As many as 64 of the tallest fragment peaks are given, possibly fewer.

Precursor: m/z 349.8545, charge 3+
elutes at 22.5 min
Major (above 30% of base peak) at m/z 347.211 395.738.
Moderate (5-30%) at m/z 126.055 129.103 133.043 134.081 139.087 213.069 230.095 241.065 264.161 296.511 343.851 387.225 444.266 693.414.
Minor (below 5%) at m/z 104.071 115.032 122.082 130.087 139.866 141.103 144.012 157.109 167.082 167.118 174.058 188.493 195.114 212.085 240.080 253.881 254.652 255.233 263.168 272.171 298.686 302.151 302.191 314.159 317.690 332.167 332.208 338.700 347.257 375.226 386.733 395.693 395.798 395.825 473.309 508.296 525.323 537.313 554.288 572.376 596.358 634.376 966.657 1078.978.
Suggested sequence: C[Carbamidomethyl]PPPAPRPR (0.99)
Molecular formula: C45H74N16O11S | Precursor error: -2.6 ppm | Bond coverage: 6 of 8 | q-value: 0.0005 | Precursor neutral mass: 1046.542 Da
Identified fragments:
m/z 395.738: y7++
m/z 347.211: y6++
m/z 133.043: a1+
m/z 343.851: p-H2O+++
m/z 296.511: y8+++
m/z 693.414: y6+
m/z 444.266: y8++
m/z 387.225: y7-NH3++
m/z 230.095: a2+
m/z 264.161: y7+++
m/z 298.686: y5++
m/z 263.168: y4++
m/z 157.109: y1-H2O+
m/z 525.323: y4+
m/z 338.700: y6-NH3++
m/z 508.296: y4-NH3+
m/z 596.358: y5+
m/z 167.118: int. PP-CO
m/z 240.080: b2-H2O+
m/z 195.114: int. PP
m/z 254.652: y4-NH3++
m/z 272.171: y2+

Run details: The sample was sourced from Homo sapiens. Conditions of this sample: material: CD4+ T helper cells (TH0 culture); treatment: no UV crosslinking; extract: oligo-dT RNA interactome capture eluate, RNase treated. Protease used: trypsin. The peptide ions were fragmented by HCD; the mass spectrometer was Q Exactive HF.